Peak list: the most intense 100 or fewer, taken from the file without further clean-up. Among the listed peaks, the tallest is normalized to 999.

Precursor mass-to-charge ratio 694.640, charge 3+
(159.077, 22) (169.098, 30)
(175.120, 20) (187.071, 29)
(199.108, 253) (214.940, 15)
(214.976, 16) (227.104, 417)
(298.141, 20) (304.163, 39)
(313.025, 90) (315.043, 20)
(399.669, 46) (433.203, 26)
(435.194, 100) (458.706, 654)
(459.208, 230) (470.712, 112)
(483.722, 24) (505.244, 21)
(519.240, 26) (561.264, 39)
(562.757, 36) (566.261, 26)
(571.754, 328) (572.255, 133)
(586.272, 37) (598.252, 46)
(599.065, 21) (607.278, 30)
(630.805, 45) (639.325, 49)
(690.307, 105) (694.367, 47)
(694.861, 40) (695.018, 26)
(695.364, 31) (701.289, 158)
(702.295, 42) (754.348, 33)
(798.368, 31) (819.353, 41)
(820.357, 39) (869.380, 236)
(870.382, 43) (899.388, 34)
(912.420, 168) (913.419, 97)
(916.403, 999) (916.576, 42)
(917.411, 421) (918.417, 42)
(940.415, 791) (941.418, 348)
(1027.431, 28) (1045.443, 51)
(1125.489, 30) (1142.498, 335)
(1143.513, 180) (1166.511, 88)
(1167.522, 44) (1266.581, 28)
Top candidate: DADQRDPAAPEPEEQEER
Certainty: secure, 99%
Chemical formula: C83H128N26O37
Calculated mass: 2080.8934 Da
Share of listed intensity explained: 88%
Residues the ladder does not order: D1-A2, D3-D6
Peak identities:
m/z 175.120: y1
m/z 304.163: y2
m/z 433.203: y3
m/z 561.264: y4
m/z 690.307: y5
m/z 819.353: y6
m/z 916.403: y7
m/z 458.706: y7^2
m/z 1045.443: y8
m/z 1142.498: y9
m/z 571.754: y9^2
m/z 607.278: y10^2
m/z 187.071: b2
m/z 701.289: b6
m/z 399.669: b7^2
m/z 869.380: b8
m/z 435.194: b8^2
m/z 940.415: b9
m/z 470.712: b9^2
m/z 519.240: b10^2
m/z 1166.511: b11
m/z 899.388: y7-17
m/z 1027.431: y8-18
m/z 159.077: a2
m/z 912.420: a9
m/z 169.098: internal-PA
m/z 199.108: internal-PE-28
m/z 227.104: internal-PE
m/z 298.141: internal-APE
m/z 459.208: y7^2 M+1
m/z 572.255: y9^2 M+1
m/z 702.295: b6 M+1
m/z 820.357: y6 M+1
m/z 870.382: b8 M+1
m/z 913.419: a9 M+1
m/z 917.411: y7 M+1
m/z 918.417: y7 M+2
m/z 941.418: b9 M+1
m/z 1167.522: b11 M+1

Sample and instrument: Species: Homo sapiens. Precursors were fragmented using HCD.